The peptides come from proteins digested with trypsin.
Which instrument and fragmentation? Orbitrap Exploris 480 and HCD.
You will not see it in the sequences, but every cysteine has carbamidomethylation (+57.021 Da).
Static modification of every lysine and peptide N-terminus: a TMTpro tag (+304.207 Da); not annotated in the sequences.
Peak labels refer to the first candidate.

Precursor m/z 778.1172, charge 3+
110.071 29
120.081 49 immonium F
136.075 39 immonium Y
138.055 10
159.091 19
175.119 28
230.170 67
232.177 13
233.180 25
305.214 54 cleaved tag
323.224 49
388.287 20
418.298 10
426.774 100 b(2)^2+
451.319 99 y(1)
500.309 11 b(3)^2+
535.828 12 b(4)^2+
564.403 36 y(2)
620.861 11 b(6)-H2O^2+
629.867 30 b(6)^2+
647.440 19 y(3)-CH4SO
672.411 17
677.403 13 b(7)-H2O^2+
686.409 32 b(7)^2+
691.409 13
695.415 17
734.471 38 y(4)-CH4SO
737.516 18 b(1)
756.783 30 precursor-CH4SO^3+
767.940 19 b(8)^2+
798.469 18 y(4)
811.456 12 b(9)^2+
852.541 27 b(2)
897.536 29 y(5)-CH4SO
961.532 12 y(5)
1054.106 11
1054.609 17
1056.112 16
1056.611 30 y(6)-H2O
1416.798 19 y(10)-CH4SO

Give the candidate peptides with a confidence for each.
KN[+0.9840]FATSLYSM[+15.9949]IK
Assignment confidence: almost certain, 99%

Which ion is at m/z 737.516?
m/z 737.516 corresponds to b(1), i.e. the first residue (K), charge 1+.

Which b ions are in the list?
b1, b2, b3, b4, b6, b7, b8 and b9.

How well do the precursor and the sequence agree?
Expected m/z 778.1183; deviation -1.4 ppm.